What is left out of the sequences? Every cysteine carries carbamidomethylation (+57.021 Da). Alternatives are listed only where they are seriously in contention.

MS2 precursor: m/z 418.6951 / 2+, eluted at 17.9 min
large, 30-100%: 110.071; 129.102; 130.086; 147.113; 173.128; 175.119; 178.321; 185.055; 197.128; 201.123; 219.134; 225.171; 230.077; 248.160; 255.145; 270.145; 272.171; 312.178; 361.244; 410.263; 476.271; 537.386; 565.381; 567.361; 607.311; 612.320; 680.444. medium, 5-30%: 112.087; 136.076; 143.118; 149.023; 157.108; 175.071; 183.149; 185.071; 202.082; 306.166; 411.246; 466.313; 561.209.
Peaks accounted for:
147.113	y1 +K
248.160	y2 +T
361.244	y3 +L
476.271	y4 +D
607.311	y5 +M
230.077	b2 +DN
129.102	y1-18
130.086	y1-17
202.082	a2
Candidate sequences:
1. DNMDLTK (near certain, 98%)
Modified residues: none; Chemical formula: C33H57N9O14S; Explained intensity: 24%; Cleavages seen: 5 of 6; Stretches of unproven order: D1-N2
Probably mixed in: RIPVVPR, charge 2, m/z 418.78; its peaks: y1 175.119, y2 272.171, b4 466.313, b5 565.381, y5 567.361, y6 680.444

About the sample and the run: Sample details: organism: Homo sapiens; method: Orbitrap Fusion Lumos, trypsin digest, EThcD. Digestion was done with trypsin. The data were collected using HCD fragmentation.